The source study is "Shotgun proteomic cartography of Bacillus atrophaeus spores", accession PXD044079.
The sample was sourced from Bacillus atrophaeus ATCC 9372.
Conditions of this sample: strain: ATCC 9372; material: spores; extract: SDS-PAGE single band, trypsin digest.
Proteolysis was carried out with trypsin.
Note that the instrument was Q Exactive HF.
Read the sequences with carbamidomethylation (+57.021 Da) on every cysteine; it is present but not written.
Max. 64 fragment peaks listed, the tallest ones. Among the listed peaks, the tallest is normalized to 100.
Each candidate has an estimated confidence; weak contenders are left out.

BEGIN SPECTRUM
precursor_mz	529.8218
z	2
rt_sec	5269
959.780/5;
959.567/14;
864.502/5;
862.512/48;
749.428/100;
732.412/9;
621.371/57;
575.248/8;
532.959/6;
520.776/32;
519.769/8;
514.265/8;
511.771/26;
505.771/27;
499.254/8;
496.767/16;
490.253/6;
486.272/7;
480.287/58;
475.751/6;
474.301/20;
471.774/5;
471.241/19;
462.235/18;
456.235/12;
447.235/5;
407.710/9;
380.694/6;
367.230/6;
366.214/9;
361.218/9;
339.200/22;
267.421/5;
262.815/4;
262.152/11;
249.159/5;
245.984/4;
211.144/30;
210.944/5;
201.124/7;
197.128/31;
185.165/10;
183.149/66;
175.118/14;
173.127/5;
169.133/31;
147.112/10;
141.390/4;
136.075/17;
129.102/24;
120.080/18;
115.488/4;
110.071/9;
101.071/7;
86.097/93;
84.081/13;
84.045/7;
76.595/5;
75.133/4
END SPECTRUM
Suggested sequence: VPIQFIVSR
Probability: 0.99
Close rivals: none
Precursor error: +0.6 ppm
Intensity explained: 63%
Backbone bonds with an ion: 8 of 8
Organism: Bacillus atrophaeus
Fragment ions:
m/z 84.045: immonium Q-NH3
m/z 86.097: immonium L/I
m/z 101.071: immonium Q
m/z 120.080: immonium F
m/z 169.133: a2
m/z 175.118: y1
m/z 183.149: internal PI-CO
m/z 197.128: b2
m/z 211.144: internal PI
m/z 262.152: y2
m/z 339.200: internal PIQ
m/z 361.218: y3
m/z 366.214: y6-H2O++
m/z 471.774: y8-NH3++
m/z 474.301: y4
m/z 480.287: y8++
m/z 486.272: internal PIQF
m/z 621.371: y5
m/z 749.428: y6
m/z 862.512: y7
m/z 959.567: y8